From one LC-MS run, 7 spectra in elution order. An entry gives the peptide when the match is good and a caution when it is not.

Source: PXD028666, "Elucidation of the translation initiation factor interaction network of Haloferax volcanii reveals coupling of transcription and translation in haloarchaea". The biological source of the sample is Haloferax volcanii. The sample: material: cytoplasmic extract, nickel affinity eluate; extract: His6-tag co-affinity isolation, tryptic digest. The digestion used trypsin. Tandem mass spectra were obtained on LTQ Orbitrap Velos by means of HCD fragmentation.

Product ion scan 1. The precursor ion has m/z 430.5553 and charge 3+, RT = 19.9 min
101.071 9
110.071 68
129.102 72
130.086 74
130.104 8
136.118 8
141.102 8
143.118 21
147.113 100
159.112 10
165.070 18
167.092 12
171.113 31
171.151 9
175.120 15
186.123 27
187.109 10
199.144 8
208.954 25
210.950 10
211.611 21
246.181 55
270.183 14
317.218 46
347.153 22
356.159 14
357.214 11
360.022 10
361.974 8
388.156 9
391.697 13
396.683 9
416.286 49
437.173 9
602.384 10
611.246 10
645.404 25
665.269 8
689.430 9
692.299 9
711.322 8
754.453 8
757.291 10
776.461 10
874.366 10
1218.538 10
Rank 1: M[+15.9949]QTHSSSVVAVK (confidence 95%)
Cleavage: one end was not made by the enzyme
Peaks accounted for: 147.113 is y1; 246.181 is y2; 317.218 is y3; 159.112 is y3++; 416.286 is y4; 602.384 is y6; 689.430 is y7; 776.461 is y8; 388.156 is b7++; 874.366 is b8; 129.102 is y1-H2O; 130.086 is y1-NH3; 757.291 is b7-H2O; 143.118 is int(VA-CO); 171.113 is int(VA); 187.109 is int(SV); 199.144 is int(VV); 270.183 is int(VVA); 357.214 is int(SVVA); 101.071 is imm(Q); 110.071 is imm(H); 130.104 is y1-H2O M+1

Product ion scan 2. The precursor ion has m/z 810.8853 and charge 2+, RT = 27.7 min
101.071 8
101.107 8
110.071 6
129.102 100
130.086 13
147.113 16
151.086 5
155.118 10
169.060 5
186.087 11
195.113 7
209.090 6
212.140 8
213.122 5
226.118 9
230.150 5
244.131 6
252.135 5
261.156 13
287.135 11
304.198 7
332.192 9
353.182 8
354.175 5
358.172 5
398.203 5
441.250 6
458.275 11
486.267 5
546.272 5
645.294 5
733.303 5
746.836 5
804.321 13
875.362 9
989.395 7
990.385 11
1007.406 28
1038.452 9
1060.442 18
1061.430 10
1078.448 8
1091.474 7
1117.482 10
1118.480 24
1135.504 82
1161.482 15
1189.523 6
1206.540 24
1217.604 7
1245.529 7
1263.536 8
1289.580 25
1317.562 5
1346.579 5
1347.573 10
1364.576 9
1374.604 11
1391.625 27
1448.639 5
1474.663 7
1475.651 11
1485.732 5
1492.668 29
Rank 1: KTGQAPGFTYTDANK and a sodium ion in place of a proton (+21.982 Da), position not fixed by the fragments (confidence 90%)
From protein: Cytochrome c (CYCS, P00004); Location: 40-54
Peaks accounted for: 147.113 is y1; 261.156 is y2; 332.192 is y3; 1038.452 is y9; 1135.504 is y10; 1206.540 is y11; 1391.625 is y13; 1492.668 is y14; 746.836 is y14++; 230.150 is b2; 486.267 is b5; 1289.580 is b12; 645.294 is b12++; 1474.663 is b14; 129.102 is y1-H2O; 130.086 is y1-NH3; 244.131 is y2-NH3; 1118.480 is y10-NH3; 1189.523 is y11-NH3; 1317.562 is y12-NH3; 1374.604 is y13-NH3; 1475.651 is y14-NH3; 212.140 is b2-H2O; 213.122 is b2-NH3; 398.203 is b4-NH3; 101.107 is a1; 458.275 is a5; 186.087 is int(GQ); 226.118 is int(APG); 287.135 is int(TGQ); 354.175 is int(GQAP); 358.172 is int(TGQA); 101.071 is imm(Q)

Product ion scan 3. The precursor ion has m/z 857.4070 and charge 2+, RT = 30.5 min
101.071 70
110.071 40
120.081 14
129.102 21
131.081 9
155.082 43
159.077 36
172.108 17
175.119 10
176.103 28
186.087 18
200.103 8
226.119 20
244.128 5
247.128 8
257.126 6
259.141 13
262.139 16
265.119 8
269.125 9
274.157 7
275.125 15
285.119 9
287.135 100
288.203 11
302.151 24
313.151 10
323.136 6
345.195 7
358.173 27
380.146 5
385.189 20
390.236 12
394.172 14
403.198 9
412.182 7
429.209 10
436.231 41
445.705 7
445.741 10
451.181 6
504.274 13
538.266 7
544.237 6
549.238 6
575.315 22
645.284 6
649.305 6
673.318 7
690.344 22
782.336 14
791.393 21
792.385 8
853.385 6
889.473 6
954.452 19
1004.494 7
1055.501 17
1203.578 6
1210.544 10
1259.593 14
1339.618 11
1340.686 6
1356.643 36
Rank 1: TGQAPGFTYTDANKN[+0.9840]K (confidence 98%)
From protein: Cytochrome c (CYCS, P00004); Location: 41-56
Peaks accounted for: 262.139 is y2; 390.236 is y3; 504.274 is y4; 575.315 is y5; 690.344 is y6; 791.393 is y7; 954.452 is y8; 1055.501 is y9; 1259.593 is y11; 1356.643 is y12; 159.077 is b2; 287.135 is b3; 358.173 is b4; 1210.544 is b12; 129.102 is y1-H2O; 244.128 is y2-H2O; 673.318 is y6-NH3; 1339.618 is y12-NH3; 269.125 is b3-H2O; 131.081 is a2; 259.141 is a3; 155.082 is int(PG); 172.108 is int(QA-CO); 186.087 is int(GQ); 200.103 is int(QA); 226.119 is int(APG); 257.126 is int(GQA); 265.119 is int(TY); 302.151 is int(PGF); 380.146 is int(YTD); 403.198 is int(PGFT); 429.209 is int(DANK); 451.181 is int(YTDA); 101.071 is imm(Q); 120.081 is imm(F)

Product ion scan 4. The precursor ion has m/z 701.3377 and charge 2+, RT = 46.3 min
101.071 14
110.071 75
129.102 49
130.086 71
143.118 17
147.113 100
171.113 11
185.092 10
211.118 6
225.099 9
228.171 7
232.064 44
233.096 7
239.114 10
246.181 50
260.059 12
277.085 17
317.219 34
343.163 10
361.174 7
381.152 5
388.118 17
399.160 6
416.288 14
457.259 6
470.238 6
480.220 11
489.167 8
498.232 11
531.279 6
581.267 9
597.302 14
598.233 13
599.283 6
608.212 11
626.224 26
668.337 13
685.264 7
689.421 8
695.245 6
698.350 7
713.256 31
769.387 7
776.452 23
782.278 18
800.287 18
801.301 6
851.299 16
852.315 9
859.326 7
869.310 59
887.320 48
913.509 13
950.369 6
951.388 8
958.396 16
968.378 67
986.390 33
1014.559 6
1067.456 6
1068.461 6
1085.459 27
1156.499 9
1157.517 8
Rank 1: EM[+15.9949]Q[-17.0265]THSSSVVAVK (confidence 75%)
Peaks accounted for: 147.113 is y1; 246.181 is y2; 317.219 is y3; 416.288 is y4; 689.421 is y7; 776.452 is y8; 913.509 is y9; 457.259 is y9++; 1014.559 is y10; 277.085 is b2; 388.118 is b3; 489.167 is b4; 626.224 is b5; 713.256 is b6; 800.287 is b7; 887.320 is b8; 986.390 is b9; 1085.459 is b10; 1156.499 is b11; 129.102 is y1-H2O; 130.086 is y1-NH3; 228.171 is y2-H2O; 608.212 is b5-H2O; 695.245 is b6-H2O; 782.278 is b7-H2O; 869.310 is b8-H2O; 968.378 is b9-H2O; 1067.456 is b10-H2O; 598.233 is a5; 685.264 is a6; 859.326 is a8; 958.396 is a9; 143.118 is int(VA-CO); 171.113 is int(VA); 211.118 is int(TH-CO); 225.099 is int(HS); 239.114 is int(TH); 361.174 is int(SSSV); 399.160 is int(HSSS); 110.071 is imm(H); 1068.461 is b10-H2O M+1

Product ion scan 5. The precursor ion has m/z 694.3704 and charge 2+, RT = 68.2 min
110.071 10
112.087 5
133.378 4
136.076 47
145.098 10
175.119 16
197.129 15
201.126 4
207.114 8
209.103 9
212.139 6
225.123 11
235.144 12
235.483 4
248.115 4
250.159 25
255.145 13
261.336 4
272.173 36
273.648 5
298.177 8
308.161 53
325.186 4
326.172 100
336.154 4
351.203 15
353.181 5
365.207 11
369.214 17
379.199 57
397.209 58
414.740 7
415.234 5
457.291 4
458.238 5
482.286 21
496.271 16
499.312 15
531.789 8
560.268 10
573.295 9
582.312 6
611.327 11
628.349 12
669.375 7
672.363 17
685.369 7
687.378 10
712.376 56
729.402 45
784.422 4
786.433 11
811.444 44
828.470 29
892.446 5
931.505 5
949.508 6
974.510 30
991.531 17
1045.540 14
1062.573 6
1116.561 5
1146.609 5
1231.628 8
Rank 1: PDVFTVNGKSAPR (confidence 50%)
Peaks accounted for: 175.119 is y1; 272.173 is y2; 729.402 is y7; 365.207 is y7++; 828.470 is y8; 414.740 is y8++; 560.268 is b5; 1045.540 is b10; 1116.561 is b11; 255.145 is y2-NH3; 712.376 is y7-NH3; 811.444 is y8-NH3; 685.369 is prec-H2O++; 112.087 is imm(R-NH3)

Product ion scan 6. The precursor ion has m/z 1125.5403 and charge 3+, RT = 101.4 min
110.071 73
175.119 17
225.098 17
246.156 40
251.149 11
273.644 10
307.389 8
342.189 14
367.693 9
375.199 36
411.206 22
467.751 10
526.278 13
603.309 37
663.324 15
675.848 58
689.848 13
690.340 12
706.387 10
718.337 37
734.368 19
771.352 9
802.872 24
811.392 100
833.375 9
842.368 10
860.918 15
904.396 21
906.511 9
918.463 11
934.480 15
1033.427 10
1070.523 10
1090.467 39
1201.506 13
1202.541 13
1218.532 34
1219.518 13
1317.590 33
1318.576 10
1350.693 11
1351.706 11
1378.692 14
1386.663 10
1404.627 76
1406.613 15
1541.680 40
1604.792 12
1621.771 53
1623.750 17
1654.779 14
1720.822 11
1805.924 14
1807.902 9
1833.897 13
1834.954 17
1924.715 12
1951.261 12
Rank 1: RANPSHASLYN[-17.0265]ALQDVLHSVQGEADDLDEAR (confidence 70%)
Peaks accounted for: 175.119 is y1; 246.156 is y2; 375.199 is y3; 603.309 is y5; 718.337 is y6; 833.375 is y7; 904.396 is y8; 1033.427 is y9; 1090.467 is y10; 1218.532 is y11; 1317.590 is y12; 1404.627 is y13; 1541.680 is y14; 771.352 is y14++; 1654.779 is y15; 342.189 is b3; 526.278 is b5; 663.324 is b6; 734.368 is b7; 367.693 is b7++; 411.206 is b8++; 934.480 is b9; 467.751 is b9++; 1378.692 is b13; 689.848 is b13++; 1621.771 is b15; 811.392 is b15++; 1720.822 is b16; 860.918 is b16++; 1833.897 is b17; 1386.663 is b26++; 1201.506 is y11-NH3; 802.872 is b15-NH3++; 1070.523 is b20-NH3++; 1350.693 is a13; 1805.924 is a17; 225.098 is int(SH); 251.149 is int(LH); 110.071 is imm(H); 1351.706 is a13 M+1

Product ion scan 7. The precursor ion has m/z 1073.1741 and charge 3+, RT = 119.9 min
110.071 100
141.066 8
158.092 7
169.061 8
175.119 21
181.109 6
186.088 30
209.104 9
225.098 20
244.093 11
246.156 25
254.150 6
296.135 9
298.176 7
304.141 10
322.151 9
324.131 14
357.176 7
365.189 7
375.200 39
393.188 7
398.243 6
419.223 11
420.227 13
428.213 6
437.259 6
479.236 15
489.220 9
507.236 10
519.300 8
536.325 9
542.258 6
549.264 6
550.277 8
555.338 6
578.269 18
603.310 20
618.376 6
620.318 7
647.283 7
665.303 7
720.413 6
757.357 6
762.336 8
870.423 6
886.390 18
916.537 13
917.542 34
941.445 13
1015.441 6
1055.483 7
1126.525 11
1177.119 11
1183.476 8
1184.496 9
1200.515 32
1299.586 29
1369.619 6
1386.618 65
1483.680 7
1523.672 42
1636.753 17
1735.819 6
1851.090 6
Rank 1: ANPSHASLYNALQDVLHSVQGEAD[-18.0106]DLDEAR (confidence 45%) / ANPSHASLYNALQDVLHSVQGEADD[-18.0106]LDEAR (confidence 45%)
The peaks do not settle the modification site.
Peaks accounted for for the leading candidate: 175.119 is y1; 246.156 is y2; 375.200 is y3; 603.310 is y5; 886.390 is y8; 1015.441 is y9; 1200.515 is y11; 1299.586 is y12; 1386.618 is y13; 1523.672 is y14; 762.336 is y14++; 1636.753 is y15; 1735.819 is y16; 186.088 is b2; 507.236 is b5; 578.269 is b6; 665.303 is b7; 941.445 is b9; 1055.483 is b10; 1126.525 is b11; 620.318 is b12++; 1183.476 is y11-NH3; 169.061 is b2-NH3; 489.220 is b5-H2O; 647.283 is b7-H2O; 158.092 is a2; 479.236 is a5; 550.277 is a6; 181.109 is int(HA-CO); 209.104 is int(HA); 225.098 is int(SH); 244.093 is int(QD); 296.135 is int(SHA); 304.141 is int(PSH-H2O); 322.151 is int(PSH); 357.176 is int(LQD); 393.188 is int(PSHA); 428.213 is int(ALQD); 110.071 is imm(H)